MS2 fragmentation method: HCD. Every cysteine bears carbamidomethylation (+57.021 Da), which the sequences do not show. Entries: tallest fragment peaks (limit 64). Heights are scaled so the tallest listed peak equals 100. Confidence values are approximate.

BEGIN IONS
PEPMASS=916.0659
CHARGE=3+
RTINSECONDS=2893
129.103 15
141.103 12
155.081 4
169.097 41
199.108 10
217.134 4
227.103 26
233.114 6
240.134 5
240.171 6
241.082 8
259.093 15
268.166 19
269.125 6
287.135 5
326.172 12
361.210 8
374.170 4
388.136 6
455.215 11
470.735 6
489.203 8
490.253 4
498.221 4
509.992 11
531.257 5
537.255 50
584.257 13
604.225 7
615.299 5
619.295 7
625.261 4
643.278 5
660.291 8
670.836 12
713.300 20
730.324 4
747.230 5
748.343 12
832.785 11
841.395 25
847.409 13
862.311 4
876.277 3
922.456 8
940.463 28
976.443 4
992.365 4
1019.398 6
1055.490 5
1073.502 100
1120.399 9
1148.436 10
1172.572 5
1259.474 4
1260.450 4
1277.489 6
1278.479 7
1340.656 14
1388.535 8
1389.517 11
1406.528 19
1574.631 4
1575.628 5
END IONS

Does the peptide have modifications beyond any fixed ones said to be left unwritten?
No modifications to list.

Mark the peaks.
[(233.114, "y2 +VD"), (361.210, "y3 +K"), (490.253, "y4 +E"), (619.295, "y5 +E"), (748.343, "y6 +E"), (847.409, "y7 +V"), (976.443, "y8 +E"), (1073.502, "y9 +P"), (537.255, "y9++"), (1172.572, "y10 +V"), (1340.656, "y12 +PA"), (670.836, "y12++"), (287.135, "b3 +ATN"), (531.257, "b5 +PF"), (1019.398, "b9"), (1148.436, "b10 +E"), (1277.489, "b11 +E"), (1406.528, "b12 +E"), (1574.631, "b14 +PA"), (730.324, "y6-H2O"), (1055.490, "y9-H2O"), (155.081, "b2-H2O"), (269.125, "b3-H2O"), (643.278, "b6-NH3"), (1259.474, "b11-H2O"), (1260.450, "b11-NH3"), (1389.517, "b12-NH3"), (141.103, "PA-CO internal"), (169.097, "PA internal"), (199.108, "EP-CO internal"), (227.103, "EP internal"), (241.082, "EE-H2O internal"), (259.093, "EE internal"), (268.166, "PAV internal"), (326.172, "VPE internal"), (374.170, "PFE internal"), (388.136, "EEE internal"), (455.215, "PEVE internal"), (489.203, "PFED internal"), (584.257, "PEVEE internal"), (604.225, "PFEDD internal"), (713.300, "PEVEEE internal"), (1575.628, "b14 13C")]

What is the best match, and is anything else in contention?
ATNPFEDDEEEEPAVPEVEEEKVD [99%]

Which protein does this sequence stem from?
Exocyst complex component 8 (EXOC8, Q8IYI6), residues 308 to 331.

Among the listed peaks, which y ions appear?
y2, y3, y4, y5, y6, y7, y8, y9, y10 and y12.

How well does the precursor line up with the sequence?
Error +3.4 ppm vs. calculated m/z 916.0628.

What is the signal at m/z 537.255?
mz=537.255; ion=y9++; description=the last 9 residues (PEVEEEKVD), charge 2+